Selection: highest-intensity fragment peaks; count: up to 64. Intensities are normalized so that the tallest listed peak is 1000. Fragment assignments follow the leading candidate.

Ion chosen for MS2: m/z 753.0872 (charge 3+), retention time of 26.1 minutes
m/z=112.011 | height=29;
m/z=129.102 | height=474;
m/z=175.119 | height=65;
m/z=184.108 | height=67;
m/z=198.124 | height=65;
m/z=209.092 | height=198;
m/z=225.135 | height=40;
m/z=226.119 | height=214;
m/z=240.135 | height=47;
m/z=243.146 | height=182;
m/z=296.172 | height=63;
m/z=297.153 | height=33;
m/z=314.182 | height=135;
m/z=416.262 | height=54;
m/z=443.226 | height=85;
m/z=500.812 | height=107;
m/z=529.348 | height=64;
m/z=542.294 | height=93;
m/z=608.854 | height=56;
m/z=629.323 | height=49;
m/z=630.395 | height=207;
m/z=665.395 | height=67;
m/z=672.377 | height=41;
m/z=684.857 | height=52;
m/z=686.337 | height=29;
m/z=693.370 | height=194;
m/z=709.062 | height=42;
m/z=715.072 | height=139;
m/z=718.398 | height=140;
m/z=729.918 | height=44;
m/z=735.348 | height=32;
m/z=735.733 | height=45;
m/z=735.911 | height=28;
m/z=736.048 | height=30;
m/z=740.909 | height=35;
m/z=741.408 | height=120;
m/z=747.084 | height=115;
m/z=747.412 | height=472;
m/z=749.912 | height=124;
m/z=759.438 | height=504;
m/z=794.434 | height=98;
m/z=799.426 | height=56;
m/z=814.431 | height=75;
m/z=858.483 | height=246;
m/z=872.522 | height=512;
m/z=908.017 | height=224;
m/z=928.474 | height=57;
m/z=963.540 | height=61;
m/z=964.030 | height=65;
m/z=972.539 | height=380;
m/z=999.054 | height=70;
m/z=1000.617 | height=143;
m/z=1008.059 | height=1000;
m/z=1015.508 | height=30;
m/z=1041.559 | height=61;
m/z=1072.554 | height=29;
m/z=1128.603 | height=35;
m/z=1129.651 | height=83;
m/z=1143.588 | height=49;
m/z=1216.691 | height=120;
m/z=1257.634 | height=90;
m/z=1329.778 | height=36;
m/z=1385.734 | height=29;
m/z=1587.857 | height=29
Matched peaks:
175.119 → y(1)
225.135 → b(2)-H2O
226.119 → b(2)-NH3
243.146 → b(2)
296.172 → b(3)-H2O
297.153 → b(3)-NH3
314.182 → b(3)
416.262 → y(3)
443.226 → b(4)
500.812 → y(8) 2+
529.348 → y(4)
542.294 → b(5)
608.854 → y(10) 2+
629.323 → b(11) 2+
630.395 → y(5)
665.395 → y(11) 2+
672.377 → y(17) 3+
684.857 → b(12)-NH3 2+
693.370 → b(12) 2+
715.072 → y(18) 3+
729.918 → y(12) 2+
740.909 → b(13)-H2O 2+
747.084 → precursor-H2O 3+
747.412 → precursor-NH3 3+
749.912 → b(13) 2+
759.438 → y(6)
794.434 → y(13) 2+
799.426 → b(7)
814.431 → b(14) 2+
858.483 → y(14) 2+
872.522 → y(7)
908.017 → y(15) 2+
928.474 → b(8)
963.540 → y(16)-H2O 2+
964.030 → y(16)-NH3 2+
972.539 → y(16) 2+
999.054 → y(17)-H2O 2+
1000.617 → y(8)
1008.059 → y(17) 2+
1041.559 → b(9)
1129.651 → y(9)
1216.691 → y(10)
1257.634 → b(11)
1329.778 → y(11)
1385.734 → b(12)
1587.857 → y(13)
Peptide: NKAEVKEELSEKIETLQLR 99%
Mods: none
Formula: C97H169N27O34
Monoisotopic mass: 2256.2325 Da
Precursor error: +3.2 ppm
Backbone bonds with an ion: 17 of 18
Taxon: Methanococcus maripaludis
Precursor neutral mass: 2256.240 Da

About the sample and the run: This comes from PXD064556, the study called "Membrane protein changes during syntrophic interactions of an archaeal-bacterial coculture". Species in the dataset: Nitratidesulfovibrio vulgaris str. Hildenborough and Methanococcus maripaludis S2. Conditions of this sample: treatment: monoculture; material: whole cells; medium: CCMA medium, anaerobic, 37 °C; time: stationary phase. The proteins had been digested by trypsin. Spectra were acquired by HCD fragmentation; the instrument was Orbitrap Exploris 480.